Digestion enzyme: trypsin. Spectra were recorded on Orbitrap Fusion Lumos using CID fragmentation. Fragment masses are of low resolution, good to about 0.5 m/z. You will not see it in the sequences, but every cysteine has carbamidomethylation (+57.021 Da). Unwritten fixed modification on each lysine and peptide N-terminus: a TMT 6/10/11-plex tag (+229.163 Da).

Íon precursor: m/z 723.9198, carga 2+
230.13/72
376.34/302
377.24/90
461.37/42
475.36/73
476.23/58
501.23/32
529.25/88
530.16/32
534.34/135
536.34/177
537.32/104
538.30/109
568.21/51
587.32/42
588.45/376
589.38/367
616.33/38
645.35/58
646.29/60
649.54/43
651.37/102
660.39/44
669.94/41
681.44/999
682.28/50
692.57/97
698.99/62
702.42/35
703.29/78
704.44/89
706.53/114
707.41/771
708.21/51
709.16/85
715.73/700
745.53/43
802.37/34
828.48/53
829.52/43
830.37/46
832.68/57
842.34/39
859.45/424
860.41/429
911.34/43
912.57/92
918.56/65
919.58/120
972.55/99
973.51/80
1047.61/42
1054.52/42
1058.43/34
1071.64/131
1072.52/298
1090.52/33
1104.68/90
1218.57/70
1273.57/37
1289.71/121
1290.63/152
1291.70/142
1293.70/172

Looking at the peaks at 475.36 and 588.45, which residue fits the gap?
The difference is 113.09, which corresponds to leucine or isoleucine (L/I), residue mass 113.08.

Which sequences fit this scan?
NGQSQDLVK
How sure: 99%

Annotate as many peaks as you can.
| m/z | ion |
|---|---|
| 376.34 | y_1 +K |
| 475.36 | y_2 +V |
| 588.45 | y_3 +L |
| 918.56 | y_6 +SQD |
| 529.25 | b_3 +NGQ |
| 616.33 | b_4 +S |
| 859.45 | b_6 +QD |
| 972.55 | b_7 +L |
| 1071.64 | b_8 +V |
| 842.34 | b_6-17 |
| 1054.52 | b_8-17 |
| 377.24 | y_1 M+1 |
| 530.16 | b_3 M+1 |

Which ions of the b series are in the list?
b3, b4, b6, b7 and b8.